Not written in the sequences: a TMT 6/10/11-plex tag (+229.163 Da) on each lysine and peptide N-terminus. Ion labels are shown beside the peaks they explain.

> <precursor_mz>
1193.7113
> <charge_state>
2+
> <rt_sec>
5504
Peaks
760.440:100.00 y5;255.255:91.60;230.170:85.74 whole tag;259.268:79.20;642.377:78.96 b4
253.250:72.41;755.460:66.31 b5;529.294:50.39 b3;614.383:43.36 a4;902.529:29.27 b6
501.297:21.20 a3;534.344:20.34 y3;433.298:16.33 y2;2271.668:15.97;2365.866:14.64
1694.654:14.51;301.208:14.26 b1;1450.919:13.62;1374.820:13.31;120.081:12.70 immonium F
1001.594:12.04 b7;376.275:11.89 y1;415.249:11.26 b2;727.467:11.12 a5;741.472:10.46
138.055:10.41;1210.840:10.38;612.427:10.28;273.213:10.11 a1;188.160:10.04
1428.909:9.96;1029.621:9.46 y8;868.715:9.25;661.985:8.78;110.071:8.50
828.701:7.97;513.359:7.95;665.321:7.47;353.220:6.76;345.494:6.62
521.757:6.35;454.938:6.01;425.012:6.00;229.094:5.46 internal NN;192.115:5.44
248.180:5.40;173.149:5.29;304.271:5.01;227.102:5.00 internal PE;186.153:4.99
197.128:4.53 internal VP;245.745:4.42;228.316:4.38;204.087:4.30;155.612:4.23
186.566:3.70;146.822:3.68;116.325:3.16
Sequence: ANNLLFVSGVLGLVPETGK
Assignment confidence: 0.99
Close rivals: n/a
PTMs: only the fixed ones
Monoisotopic mass: 2385.4037 Da
Precursor mass error: +1.8 ppm
Intensity explained: 55%
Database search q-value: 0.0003
Species: Pisum sativum
Residues the ladder does not order: S8-L11, G12-V14, P15-E16

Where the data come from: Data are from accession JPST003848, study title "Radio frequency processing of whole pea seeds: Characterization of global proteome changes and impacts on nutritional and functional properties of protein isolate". Species: Lathyrus oleraceus subsp. oleraceus. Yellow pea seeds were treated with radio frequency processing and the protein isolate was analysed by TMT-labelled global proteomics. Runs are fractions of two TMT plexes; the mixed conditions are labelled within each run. Experimental condition: material: seed protein isolate. Protein cleavage by trypsin. The experiment used Q Exactive as its mass spectrometer.